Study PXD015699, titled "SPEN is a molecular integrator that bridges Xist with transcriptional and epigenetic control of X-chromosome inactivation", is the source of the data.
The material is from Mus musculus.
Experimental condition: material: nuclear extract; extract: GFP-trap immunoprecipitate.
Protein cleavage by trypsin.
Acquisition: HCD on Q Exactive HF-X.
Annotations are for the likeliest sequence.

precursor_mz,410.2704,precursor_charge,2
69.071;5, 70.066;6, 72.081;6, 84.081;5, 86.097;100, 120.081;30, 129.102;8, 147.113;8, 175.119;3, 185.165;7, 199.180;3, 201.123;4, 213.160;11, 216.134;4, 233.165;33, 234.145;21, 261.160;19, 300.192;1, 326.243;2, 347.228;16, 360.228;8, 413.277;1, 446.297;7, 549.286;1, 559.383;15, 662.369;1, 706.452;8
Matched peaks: 147.113 -> y1, 234.145 -> y2, 347.228 -> y3, 446.297 -> y4, 559.383 -> y5, 706.452 -> y6, 261.160 -> b2, 129.102 -> y1-H2O, 216.134 -> y2-H2O, 233.165 -> a2, 185.165 -> int. LV-CO, 201.123 -> int. IS, 213.160 -> int. LV, 300.192 -> int. VIS, 326.243 -> int. LVI, 360.228 -> int. FLV, 413.277 -> int. LVIS, 72.081 -> immonium V, 84.081 -> immonium K-NH3, 86.097 -> immonium L/I, 120.081 -> immonium F
Proposed peptide: IFLVISK
Est. probability: 0.99
Alternatives: none
Modifications: none
Calculated mass: 818.5266 Da
Precursor error: -0.4 ppm
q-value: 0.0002
Protein: RNA-binding protein 45 (Rbm45, Q8BHN5)
Location: 28-34
Protein's organism: Mus musculus